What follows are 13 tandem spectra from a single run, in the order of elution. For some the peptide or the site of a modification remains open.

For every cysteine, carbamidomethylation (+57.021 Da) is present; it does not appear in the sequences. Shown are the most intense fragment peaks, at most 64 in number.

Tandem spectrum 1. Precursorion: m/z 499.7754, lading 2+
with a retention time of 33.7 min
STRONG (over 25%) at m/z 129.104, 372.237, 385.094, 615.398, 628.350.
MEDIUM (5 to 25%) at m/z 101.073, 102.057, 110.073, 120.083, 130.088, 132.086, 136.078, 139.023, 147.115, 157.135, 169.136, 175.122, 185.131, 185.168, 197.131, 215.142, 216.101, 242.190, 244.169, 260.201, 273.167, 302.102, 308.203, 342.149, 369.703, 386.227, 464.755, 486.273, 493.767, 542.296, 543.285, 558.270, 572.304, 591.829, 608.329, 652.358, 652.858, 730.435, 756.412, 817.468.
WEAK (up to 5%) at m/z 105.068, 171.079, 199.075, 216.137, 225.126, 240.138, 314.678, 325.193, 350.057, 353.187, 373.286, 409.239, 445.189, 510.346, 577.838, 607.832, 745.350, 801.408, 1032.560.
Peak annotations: 175.122 [y1]; 628.350 [y5]; 314.678 [y5 2+]; 756.412 [y6]; 369.703 [y6-H2O 2+]; 225.126 [b2-H2O]; 353.187 [b3-H2O]; 102.057 [a1]; 215.142 [a2]
Candidates:
1) EIQPLNER, probability 90%
Mass error: +17.0 ppm
Share of listed intensity explained: 11%
Order not fixed by the main ion series: E1-I2, P4-E7

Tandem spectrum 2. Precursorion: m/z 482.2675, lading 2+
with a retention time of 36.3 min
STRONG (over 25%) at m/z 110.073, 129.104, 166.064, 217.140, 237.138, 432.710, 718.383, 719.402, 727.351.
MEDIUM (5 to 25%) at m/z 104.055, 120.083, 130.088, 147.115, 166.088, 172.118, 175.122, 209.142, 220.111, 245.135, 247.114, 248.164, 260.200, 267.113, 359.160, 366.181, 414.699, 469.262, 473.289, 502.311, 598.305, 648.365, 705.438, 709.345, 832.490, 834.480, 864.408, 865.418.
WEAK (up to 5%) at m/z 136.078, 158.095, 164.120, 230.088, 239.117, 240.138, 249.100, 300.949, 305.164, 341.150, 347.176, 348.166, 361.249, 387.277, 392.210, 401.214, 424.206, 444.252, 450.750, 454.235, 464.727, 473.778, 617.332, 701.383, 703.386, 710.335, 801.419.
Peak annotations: 147.115 [y1]; 248.164 [y2]; 361.249 [y3]; 648.365 [y6]; 719.402 [y7]; 832.490 [y8]; 245.135 [b2]; 129.104 [y1-H2O]; 130.088 [y1-NH3]; 237.138 [y4-NH3 2+]; 217.140 [a2]; 359.160 [internal AGTE]; 104.055 [immonium M]
Candidates:
1) MLAGTEITK, probability 99%
Mass error: +10.1 ppm
Share of listed intensity explained: 34%
Order not fixed by the main ion series: G4-E6
Probably co-isolated: VM(+15.99)TDDVIR, 2+, precursor 482.75. Ions: 175.122 [y1]; 247.114 [b2]; 348.166 [b3]; 387.277 [y3]; 617.332 [y5]; 718.383 [y6]; 865.418 [y7]

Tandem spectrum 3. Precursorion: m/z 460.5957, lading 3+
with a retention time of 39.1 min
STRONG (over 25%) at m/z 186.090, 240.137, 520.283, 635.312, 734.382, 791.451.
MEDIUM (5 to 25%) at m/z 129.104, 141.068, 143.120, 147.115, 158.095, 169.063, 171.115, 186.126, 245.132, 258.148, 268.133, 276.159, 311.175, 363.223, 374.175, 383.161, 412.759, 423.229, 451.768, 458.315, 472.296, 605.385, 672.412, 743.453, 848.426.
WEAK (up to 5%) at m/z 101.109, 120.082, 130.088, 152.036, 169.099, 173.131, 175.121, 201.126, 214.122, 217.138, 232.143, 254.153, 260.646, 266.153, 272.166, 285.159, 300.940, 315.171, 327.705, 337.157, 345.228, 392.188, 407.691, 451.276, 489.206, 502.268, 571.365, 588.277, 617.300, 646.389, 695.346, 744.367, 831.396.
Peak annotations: 147.115 [y1]; 646.389 [y6]; 635.312 [b5]; 734.382 [b6]; 130.088 [y1-NH3]; 258.148 [y5-H2O 2+]; 617.300 [b5-H2O]
Candidates:
1) VRSEYVIEVTGK, probability 90%
Mass error: +14.2 ppm
Share of listed intensity explained: 14%
Order not fixed by the main ion series: V1-Y5, I7-G11

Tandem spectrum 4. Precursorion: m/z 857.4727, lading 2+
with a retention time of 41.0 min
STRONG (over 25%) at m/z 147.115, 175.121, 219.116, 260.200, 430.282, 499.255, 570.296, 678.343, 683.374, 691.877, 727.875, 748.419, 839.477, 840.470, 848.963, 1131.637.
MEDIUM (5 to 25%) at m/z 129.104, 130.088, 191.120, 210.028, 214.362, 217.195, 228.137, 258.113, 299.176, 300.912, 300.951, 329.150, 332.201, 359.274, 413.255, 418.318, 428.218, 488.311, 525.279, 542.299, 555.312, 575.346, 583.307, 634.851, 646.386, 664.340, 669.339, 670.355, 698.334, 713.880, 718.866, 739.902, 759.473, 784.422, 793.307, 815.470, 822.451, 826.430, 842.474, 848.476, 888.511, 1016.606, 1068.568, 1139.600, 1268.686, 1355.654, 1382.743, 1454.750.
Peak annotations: 147.115 [y1]; 260.200 [y2]; 359.274 [y3]; 488.311 [y4]; 575.346 [y5]; 646.386 [y6]; 759.473 [y7]; 888.511 [y8]; 1016.606 [y9]; 1131.637 [y10]; 1268.686 [y11]; 634.851 [y11 2+]; 1382.743 [y12]; 691.877 [y12 2+]; 748.419 [y13 2+]; 219.116 [b2]; 332.201 [b3]; 583.307 [b5]; 698.334 [b6]; 826.430 [b7]; 1068.568 [b9]; 1139.600 [b10]; 570.296 [b10 2+]; 678.343 [b12 2+]; 1454.750 [b13]; 727.875 [b13 2+]; 784.422 [b14 2+]; 129.104 [y1-H2O]; 130.088 [y1-NH3]; 739.902 [y13-NH3 2+]; 669.339 [b12-H2O 2+]; 718.866 [b13-H2O 2+]; 191.120 [a2]; 555.312 [a5]; 848.476 [parent-H2O 2+]; 848.963 [parent-NH3 2+]; 228.137 [internal IN]
Candidates:
1) AFINHDKELASEVIK, probability 99%
Mass error: +12.3 ppm
Share of listed intensity explained: 59%
Order not fixed by the main ion series: A1-F2

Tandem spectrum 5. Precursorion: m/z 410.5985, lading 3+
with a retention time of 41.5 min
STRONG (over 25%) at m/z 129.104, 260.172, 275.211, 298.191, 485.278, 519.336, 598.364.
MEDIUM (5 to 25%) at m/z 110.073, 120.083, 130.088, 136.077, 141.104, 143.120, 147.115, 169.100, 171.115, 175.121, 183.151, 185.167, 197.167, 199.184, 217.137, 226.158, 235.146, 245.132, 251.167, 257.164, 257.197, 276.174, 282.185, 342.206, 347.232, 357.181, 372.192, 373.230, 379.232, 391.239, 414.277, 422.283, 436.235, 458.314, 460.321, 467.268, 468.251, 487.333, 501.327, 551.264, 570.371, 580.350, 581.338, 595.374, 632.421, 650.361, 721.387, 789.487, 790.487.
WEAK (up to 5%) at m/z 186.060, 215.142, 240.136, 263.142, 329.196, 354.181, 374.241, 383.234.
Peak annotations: 147.115 [y1]; 275.211 [y2]; 422.283 [y3]; 519.336 [y4]; 260.172 [y4 2+]; 632.421 [y5]; 257.164 [b2]; 372.192 [b3]; 485.278 [b4]; 598.364 [b5]; 129.104 [y1-H2O]; 130.088 [y1-NH3]; 501.327 [y4-H2O]; 240.136 [b2-NH3]; 354.181 [b3-H2O]; 467.268 [b4-H2O]; 468.251 [b4-NH3]; 580.350 [b5-H2O]; 581.338 [b5-NH3]; 790.487 [b7-H2O]; 570.371 [a5]; 217.137 [internal PF-CO]; 245.132 [internal PF]; 276.174 [internal FK]; 342.206 [internal DLI]; 357.181 [internal QDL]; 373.230 [internal PFK]; 120.083 [immonium F]
Candidates:
1) KQDLILPFKK, probability 99%
Mass error: +15.7 ppm
Share of listed intensity explained: 61%
Order not fixed by the main ion series: K1-Q2

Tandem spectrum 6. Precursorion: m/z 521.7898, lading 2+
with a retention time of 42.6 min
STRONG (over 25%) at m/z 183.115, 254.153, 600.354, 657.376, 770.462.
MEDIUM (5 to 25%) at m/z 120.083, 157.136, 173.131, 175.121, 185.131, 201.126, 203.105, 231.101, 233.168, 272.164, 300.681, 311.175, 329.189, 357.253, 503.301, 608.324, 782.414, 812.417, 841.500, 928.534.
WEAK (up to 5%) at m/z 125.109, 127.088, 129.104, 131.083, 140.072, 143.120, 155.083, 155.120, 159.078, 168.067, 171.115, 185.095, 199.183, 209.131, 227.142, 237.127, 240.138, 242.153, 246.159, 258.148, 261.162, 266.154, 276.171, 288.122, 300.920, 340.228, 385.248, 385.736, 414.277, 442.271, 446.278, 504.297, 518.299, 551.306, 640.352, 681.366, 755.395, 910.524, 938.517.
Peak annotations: 518.299 [y5]; 681.366 [y6]; 782.414 [y7]; 261.162 [b2]; 129.104 [y1-H2O]; 233.168 [a2]; 120.083 [immonium F]
Candidates:
1) FITYSNLGK, probability 90%
Mass error: +14.9 ppm
Share of listed intensity explained: 7%
Order not fixed by the main ion series: F1-I2, S5-K9

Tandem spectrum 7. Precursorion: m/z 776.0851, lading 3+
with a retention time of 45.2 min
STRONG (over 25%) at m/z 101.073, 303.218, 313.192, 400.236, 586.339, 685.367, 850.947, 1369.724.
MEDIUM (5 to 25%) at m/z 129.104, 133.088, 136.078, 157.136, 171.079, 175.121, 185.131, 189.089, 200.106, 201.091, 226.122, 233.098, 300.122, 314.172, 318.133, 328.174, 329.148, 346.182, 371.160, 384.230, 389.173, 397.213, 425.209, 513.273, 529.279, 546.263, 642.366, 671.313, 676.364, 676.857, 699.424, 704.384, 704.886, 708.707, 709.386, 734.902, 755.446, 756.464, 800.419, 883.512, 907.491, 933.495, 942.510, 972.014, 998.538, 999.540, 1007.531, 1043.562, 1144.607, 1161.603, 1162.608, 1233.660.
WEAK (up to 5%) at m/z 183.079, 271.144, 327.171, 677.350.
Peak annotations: 175.121 [y1]; 303.218 [y2]; 586.339 [y5]; 699.424 [y6]; 942.510 [y8]; 1043.562 [y9]; 1144.607 [y10]; 1369.724 [y12]; 685.367 [y12 2+]; 734.902 [y13 2+]; 800.419 [y14 2+]; 850.947 [y15 2+]; 907.491 [y16 2+]; 972.014 [y17 2+]; 1007.531 [y18 2+]; 185.131 [b2]; 313.192 [b3]; 384.230 [b4]; 513.273 [b5]; 400.236 [y3-H2O]; 676.364 [y12-H2O 2+]; 676.857 [y12-NH3 2+]; 157.136 [a2]; 183.079 [internal AE-H2O]; 200.106 [internal AQ]; 201.091 [internal AE]; 226.122 [internal PQ]; 233.098 [internal TM]; 271.144 [internal AQA]; 327.171 [internal PQT]; 328.174 [internal MVP]; 329.148 [internal QAE]; 346.182 [internal ITM]; 397.213 [internal LPAD]; 671.313 [internal PQTTNE]; 101.073 [immonium Q]
Candidates:
1) LAQAEITMVPQTTNELPADKR, probability 99%
Mass error: +14.4 ppm
Share of listed intensity explained: 71%
Order not fixed by the main ion series: L1-A2, P10-Q11, N14-E15, P17-D19

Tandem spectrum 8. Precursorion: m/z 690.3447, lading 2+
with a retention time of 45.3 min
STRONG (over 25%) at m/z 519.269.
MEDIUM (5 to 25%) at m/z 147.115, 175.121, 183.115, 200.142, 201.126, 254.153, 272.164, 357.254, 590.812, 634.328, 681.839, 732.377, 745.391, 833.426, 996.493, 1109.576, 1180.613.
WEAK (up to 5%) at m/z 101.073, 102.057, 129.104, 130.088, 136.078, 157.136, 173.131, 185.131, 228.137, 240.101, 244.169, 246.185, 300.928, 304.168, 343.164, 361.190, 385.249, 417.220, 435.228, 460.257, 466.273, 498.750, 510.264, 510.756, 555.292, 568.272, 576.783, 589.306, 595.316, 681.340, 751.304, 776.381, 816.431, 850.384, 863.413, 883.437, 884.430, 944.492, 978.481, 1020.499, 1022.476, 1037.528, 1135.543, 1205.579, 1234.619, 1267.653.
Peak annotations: 175.121 [y1]; 304.168 [y2]; 1037.528 [y8]; 519.269 [y8 2+]; 576.783 [y9 2+]; 228.137 [b2]; 343.164 [b3]; 1205.579 [b10]; 776.381 [y6-NH3]; 1020.499 [y8-NH3]; 510.264 [y8-H2O 2+]; 510.756 [y8-NH3 2+]; 1135.543 [y9-NH3]; 568.272 [y9-NH3 2+]; 200.142 [a2]; 681.340 [parent-H2O 2+]; 681.839 [parent-NH3 2+]; 102.057 [immonium E]
Candidates:
1) NIDPFGERFER, probability 75%

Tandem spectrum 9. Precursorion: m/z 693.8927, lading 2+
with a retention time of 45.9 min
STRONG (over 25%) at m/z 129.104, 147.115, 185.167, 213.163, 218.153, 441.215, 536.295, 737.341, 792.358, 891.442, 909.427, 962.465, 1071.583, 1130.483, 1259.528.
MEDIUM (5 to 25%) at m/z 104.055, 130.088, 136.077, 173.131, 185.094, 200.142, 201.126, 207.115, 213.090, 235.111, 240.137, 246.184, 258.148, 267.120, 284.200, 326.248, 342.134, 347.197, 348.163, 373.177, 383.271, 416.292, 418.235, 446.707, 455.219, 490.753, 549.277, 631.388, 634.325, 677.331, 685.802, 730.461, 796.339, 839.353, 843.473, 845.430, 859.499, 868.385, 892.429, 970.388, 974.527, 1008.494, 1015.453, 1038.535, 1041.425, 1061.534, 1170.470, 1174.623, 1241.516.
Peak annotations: 677.331 [y6]; 792.358 [y7]; 962.465 [y9]; 1061.534 [y10]; 1174.623 [y11]; 213.163 [b2]; 326.248 [b3]; 185.167 [a2]
Candidates:
1) LVIVAVDASENTR, probability 90%
Mass error: +14.0 ppm
Share of listed intensity explained: 15%
Order not fixed by the main ion series: L1-V2, A5-V6, A8-R13
Probably co-isolated: KEDFMGMMAEAK, 2+, precursor 694.32. Ions: 147.115 [y1]; 218.153 [y2]; 258.148 [b2]; 347.197 [y3]; 373.177 [b3]; 418.235 [y4]; 549.277 [y5]; 737.341 [y7]; 839.353 [b7]; 868.385 [y8]; 1015.453 [y9]; 1130.483 [y10]; 1241.516 [b11]; 1259.528 [y11]

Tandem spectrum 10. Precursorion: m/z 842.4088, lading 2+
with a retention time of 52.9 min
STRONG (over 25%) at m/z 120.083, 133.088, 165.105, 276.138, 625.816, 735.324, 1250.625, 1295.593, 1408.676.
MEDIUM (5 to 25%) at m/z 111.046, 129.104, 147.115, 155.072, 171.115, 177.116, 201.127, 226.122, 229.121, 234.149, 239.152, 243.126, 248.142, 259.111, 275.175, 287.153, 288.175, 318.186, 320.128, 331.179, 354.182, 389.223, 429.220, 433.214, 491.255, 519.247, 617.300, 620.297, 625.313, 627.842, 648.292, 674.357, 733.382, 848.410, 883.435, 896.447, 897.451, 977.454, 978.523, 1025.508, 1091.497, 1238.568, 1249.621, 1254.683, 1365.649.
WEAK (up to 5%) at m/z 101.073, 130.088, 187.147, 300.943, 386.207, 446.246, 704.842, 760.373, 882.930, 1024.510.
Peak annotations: 147.115 [y1]; 275.175 [y2]; 519.247 [y4]; 648.292 [y5]; 735.324 [y6]; 848.410 [y7]; 977.454 [y8]; 1091.497 [y9]; 1238.568 [y10]; 1295.593 [y11]; 1408.676 [y12]; 704.842 [y12 2+]; 276.138 [b2]; 389.223 [b3]; 446.246 [b4]; 129.104 [y1-H2O]; 130.088 [y1-NH3]; 386.207 [y3-H2O]; 259.111 [b2-NH3]; 429.220 [b4-NH3]; 248.142 [a2]; 201.127 [internal LS]; 101.073 [immonium Q]; 120.083 [immonium F]
Candidates:
1) FQLGFNELSEDEQK, probability 99%
Mass error: +14.4 ppm
Share of listed intensity explained: 54%
Order not fixed by the main ion series: F1-Q2, D11-E12
Probably co-isolated: IGFDPQQYIEEQSK, 2+, precursor 841.42. Ions: 171.115 [b2]; 234.149 [y2]; 318.186 [b3]; 433.214 [b4]; 491.255 [y4]; 620.297 [y5]; 733.382 [y6]; 896.447 [y7]; 1024.510 [y8]; 1249.621 [y10]

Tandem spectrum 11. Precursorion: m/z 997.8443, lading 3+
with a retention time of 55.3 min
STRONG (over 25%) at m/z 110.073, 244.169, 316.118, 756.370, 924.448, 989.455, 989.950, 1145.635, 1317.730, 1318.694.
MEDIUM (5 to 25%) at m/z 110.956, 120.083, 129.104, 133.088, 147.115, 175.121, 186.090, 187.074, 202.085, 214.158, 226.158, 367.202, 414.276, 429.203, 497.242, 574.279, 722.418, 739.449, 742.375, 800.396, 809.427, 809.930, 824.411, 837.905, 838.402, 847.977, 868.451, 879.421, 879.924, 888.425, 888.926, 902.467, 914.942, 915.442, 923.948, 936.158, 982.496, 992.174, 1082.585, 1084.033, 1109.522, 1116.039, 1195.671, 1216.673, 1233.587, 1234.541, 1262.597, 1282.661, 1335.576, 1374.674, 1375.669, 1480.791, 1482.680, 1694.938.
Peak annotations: 147.115 [y1]; 244.169 [y2]; 414.276 [y4]; 1145.635 [y11]; 1216.673 [y12]; 1317.730 [y13]; 1480.791 [y14]; 809.427 [y15 2+]; 187.074 [b2]; 316.118 [b3]; 429.203 [b4]; 800.396 [b7]; 1374.674 [b12]; 756.370 [b13 2+]; 837.905 [b14 2+]; 888.425 [b15 2+]; 923.948 [b16 2+]; 129.104 [y1-H2O]; 226.158 [y2-H2O]; 879.421 [b15-H2O 2+]; 914.942 [b16-H2O 2+]; 992.174 [parent-NH3 3+]; 110.073 [immonium H]; 120.083 [immonium F]; 809.930 [y15 2+ isotope]; 838.402 [b14 2+ isotope]; 879.924 [b15-H2O 2+ isotope]; 888.926 [b15 2+ isotope]; 915.442 [b16-H2O 2+ isotope]; 924.448 [b16 2+ isotope]; 1375.669 [b12 isotope]
Candidates:
1) ADELNKEQFDALHYTAPGTDFTIGLPK, probability 90%
Mass error: +15.0 ppm
Share of listed intensity explained: 62%
Order not fixed by the main ion series: A1-D2, N5-E7, Q8-L12, P17-I23, G24-L25

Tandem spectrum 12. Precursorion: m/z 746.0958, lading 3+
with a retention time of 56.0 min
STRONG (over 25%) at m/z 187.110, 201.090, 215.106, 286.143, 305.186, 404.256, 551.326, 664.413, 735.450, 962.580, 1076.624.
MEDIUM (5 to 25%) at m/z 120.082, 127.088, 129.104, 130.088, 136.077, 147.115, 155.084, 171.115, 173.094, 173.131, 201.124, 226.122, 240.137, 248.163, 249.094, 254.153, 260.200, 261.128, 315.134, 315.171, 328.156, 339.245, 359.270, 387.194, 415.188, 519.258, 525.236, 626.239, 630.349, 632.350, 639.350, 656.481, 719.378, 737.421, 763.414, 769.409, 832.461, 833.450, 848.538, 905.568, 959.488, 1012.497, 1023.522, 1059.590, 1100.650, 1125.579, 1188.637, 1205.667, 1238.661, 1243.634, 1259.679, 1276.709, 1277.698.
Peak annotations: 147.115 [y1]; 260.200 [y2]; 359.270 [y3]; 656.481 [y6]; 1100.650 [y10]; 737.421 [y13 2+]; 763.414 [b7]; 1023.522 [b9]; 129.104 [y1-H2O]; 130.088 [y1-NH3]; 240.137 [b2-H2O]; 120.082 [immonium F]; 136.077 [immonium Y]
Candidates:
1) EKVAFSTPYLDNSQAIIVLK, probability 90%
Mass error: +22.6 ppm
Share of listed intensity explained: 10%
Order not fixed by the main ion series: E1-T7, P8-Y9, D11-Q14, A15-I17

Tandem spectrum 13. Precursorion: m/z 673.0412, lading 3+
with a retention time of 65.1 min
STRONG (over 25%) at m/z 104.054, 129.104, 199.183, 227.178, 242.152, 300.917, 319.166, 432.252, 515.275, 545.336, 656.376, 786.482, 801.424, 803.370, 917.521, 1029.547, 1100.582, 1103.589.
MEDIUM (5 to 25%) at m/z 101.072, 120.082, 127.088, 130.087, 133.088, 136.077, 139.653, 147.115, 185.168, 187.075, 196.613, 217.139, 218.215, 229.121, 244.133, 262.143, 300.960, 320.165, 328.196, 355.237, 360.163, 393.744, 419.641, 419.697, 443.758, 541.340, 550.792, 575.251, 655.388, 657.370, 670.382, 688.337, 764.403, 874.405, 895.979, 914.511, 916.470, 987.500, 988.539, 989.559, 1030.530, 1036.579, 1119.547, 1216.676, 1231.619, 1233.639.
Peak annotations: 147.115 [y1]; 262.143 [y2]; 319.166 [y3]; 432.252 [y4]; 545.336 [y5]; 786.482 [y7]; 393.744 [y7 2+]; 917.521 [y8]; 1103.589 [y10]; 1216.676 [y11]; 227.178 [b2]; 541.340 [b5]; 670.382 [b6]; 801.424 [b7]; 914.511 [b8]; 1029.547 [b9]; 515.275 [b9 2+]; 1100.582 [b10]; 550.792 [b10 2+]; 1231.619 [b11]; 129.104 [y1-H2O]; 130.087 [y1-NH3]; 244.133 [y2-H2O]; 655.388 [y6-H2O]; 656.376 [y6-NH3]; 328.196 [y6-H2O 2+]; 199.183 [a2]; 187.075 [internal DA]; 229.121 [internal LD]; 242.152 [internal IQ]; 355.237 [internal IQI]; 360.163 [internal MLD]; 101.072 [immonium Q]; 104.054 [immonium M]
Candidates:
1) LLDKAEMLDAMIQIIGDK, probability 99%
Mass error: +18.9 ppm
Share of listed intensity explained: 72%
Order not fixed by the main ion series: D3-A5, I12-Q13

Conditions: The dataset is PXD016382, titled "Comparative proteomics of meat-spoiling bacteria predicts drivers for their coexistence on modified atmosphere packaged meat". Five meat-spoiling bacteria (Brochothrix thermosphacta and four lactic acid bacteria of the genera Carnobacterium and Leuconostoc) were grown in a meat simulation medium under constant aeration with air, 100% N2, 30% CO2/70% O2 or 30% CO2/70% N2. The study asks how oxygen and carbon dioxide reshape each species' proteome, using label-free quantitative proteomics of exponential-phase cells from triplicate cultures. Recorded for this sample: material: bacterial cells; medium: meat simulation medium; time: exponential growth phase. The protein sample was treated with trypsin for digestion. Setup: Q Exactive HF-X, HCD.